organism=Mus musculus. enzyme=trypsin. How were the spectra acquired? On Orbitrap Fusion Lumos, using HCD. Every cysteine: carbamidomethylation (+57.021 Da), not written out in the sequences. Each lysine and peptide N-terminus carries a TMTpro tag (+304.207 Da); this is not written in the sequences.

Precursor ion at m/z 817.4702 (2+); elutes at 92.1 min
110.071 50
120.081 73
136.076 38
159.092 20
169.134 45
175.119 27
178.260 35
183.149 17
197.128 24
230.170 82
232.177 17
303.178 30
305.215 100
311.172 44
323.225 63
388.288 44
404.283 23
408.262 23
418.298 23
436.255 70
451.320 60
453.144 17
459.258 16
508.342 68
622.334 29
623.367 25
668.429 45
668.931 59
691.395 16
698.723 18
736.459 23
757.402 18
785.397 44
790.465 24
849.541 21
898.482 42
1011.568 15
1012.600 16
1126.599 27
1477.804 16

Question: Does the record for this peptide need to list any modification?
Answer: None to report.

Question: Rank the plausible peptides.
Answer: MWYLLDGK
Estimated confidence: near certain
Other candidates: none

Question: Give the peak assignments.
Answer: y1 (451.320), y2 (508.342), y3 (623.367), y4 (736.459), y5 (849.541), y6 (1012.600), b1 (436.255), b2 (622.334), b3 (785.397), b4 (898.482), b5 (1011.568), b6 (1126.599), a1 (408.262), a3 (757.402), immonium Y (136.076), immonium W (159.092), tag ion (305.215)

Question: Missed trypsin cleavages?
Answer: No, none.

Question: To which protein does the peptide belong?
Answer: Large ribosomal subunit protein uL13m (Mrpl13, Q9D1P0), residues 17 to 24.

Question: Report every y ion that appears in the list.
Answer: y1, y2, y3, y4, y5 and y6.

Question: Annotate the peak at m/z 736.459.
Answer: m/z 736.459 is assigned as y4, that is, the last 4 residues (LDGK), charge 1+.